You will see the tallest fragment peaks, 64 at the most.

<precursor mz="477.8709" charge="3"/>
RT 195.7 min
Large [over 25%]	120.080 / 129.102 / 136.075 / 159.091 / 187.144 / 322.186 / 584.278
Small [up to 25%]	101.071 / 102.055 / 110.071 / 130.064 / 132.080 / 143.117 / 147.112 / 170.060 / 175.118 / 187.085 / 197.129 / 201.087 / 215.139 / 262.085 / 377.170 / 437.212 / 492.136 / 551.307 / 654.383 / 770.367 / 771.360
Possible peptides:
1) TC[Carbamidomethyl]DDVAWFDFR | high
PTMs: carbamidomethylation on C2
Chemical formula: C64H86N16O20S
Monoisotopic mass: 1430.5925 Da
Error: -1.1 ppm
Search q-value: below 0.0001
Organism: Pseudomonas putida
Measured neutral mass: 1430.591 Da
Residues the ladder does not order: T1-C2, V5-A6
Marked peaks: [(120.08, "imm(F)"), (159.09, "imm(W)"), (175.12, "y1"), (262.09, "b2"), (322.19, "y2"), (377.17, "y5-NH3 2+"), (437.21, "y3"), (492.14, "b4"), (584.28, "y4"), (770.37, "y5")]

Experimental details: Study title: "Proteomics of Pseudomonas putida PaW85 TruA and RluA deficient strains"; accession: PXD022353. The sample was sourced from Pseudomonas putida KT2440. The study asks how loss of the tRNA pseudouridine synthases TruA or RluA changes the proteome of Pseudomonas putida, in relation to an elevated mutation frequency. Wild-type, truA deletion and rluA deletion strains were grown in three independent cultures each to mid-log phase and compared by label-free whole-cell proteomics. Experimental condition: strain: PaW85 (KT2440 isogenic); material: whole cells; genotype: rluA deletion; medium: M9 glucose + casamino acids; time: mid-log phase. Digestion enzyme: trypsin. Mass spectrometer: LTQ Orbitrap XL.